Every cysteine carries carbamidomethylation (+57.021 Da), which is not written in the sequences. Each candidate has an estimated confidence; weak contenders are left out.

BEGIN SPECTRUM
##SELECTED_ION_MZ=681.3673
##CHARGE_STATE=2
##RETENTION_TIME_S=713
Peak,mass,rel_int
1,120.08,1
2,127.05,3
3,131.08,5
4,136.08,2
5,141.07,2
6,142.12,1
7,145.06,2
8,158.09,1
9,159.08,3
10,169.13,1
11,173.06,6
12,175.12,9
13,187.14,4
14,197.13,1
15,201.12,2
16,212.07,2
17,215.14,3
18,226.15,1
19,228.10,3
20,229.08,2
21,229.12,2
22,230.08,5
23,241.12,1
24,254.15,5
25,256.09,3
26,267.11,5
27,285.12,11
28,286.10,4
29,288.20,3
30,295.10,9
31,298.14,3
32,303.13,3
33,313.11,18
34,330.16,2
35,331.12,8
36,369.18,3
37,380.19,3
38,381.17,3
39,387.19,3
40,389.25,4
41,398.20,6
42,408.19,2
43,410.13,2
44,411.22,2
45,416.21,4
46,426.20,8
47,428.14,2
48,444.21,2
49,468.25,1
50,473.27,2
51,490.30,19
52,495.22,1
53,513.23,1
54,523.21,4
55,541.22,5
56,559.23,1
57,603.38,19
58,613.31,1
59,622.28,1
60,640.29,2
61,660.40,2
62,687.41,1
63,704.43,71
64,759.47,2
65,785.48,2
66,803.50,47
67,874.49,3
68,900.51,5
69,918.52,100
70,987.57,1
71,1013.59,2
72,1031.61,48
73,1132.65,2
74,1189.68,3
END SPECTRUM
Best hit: GDGTLDVTITTLR
Match probability: 0.99
Not ruled out: none
Mods: none
Molecular formula: C57H100N16O22
Monoisotopic mass: 1360.7198 Da
Error: +0.2 ppm
Share of listed intensity explained: 81%
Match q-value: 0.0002
Precursor neutral mass: 1360.720 Da
Order taken from the database: G1-D2
Ion assignments: 175.12 (y1+) | 288.20 (y2+) | 389.25 (y3+) | 490.30 (y4+) | 603.38 (y5+) | 704.43 (y6+) | 803.50 (y7+) | 918.52 (y8+) | 1031.61 (y9+) | 1132.65 (y10+) | 1189.68 (y11+) | 173.06 (b2+) | 230.08 (b3+) | 331.12 (b4+) | 444.21 (b5+) | 559.23 (b6+) | 158.09 (y1-NH3+) | 473.27 (y4-NH3+) | 687.41 (y6-NH3+) | 785.48 (y7-H2O+) | 900.51 (y8-H2O+) | 212.07 (b3-H2O+) | 313.11 (b4-H2O+) | 426.20 (b5-H2O+) | 541.22 (b6-H2O+) | 640.29 (b7-H2O+) | 145.06 (a2+) | 303.13 (a4+) | 416.21 (a5+) | 131.08 (int. GT-CO) | 141.07 (int. GT-H2O) | 159.08 (int. GT) | 187.14 (int. TL-CO) | 197.13 (int. TL-H2O) | 201.12 (int. VT) | 215.14 (int. TL) | 229.12 (int. LD) | 330.16 (int. TLD) | 387.19 (int. DGTL)

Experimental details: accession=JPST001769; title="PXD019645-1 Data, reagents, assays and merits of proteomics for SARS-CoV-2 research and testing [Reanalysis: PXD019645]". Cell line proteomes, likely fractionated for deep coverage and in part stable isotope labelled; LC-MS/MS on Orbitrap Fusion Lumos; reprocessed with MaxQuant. Cleavage enzyme: trypsin. MS/MS acquired on Orbitrap Fusion Lumos.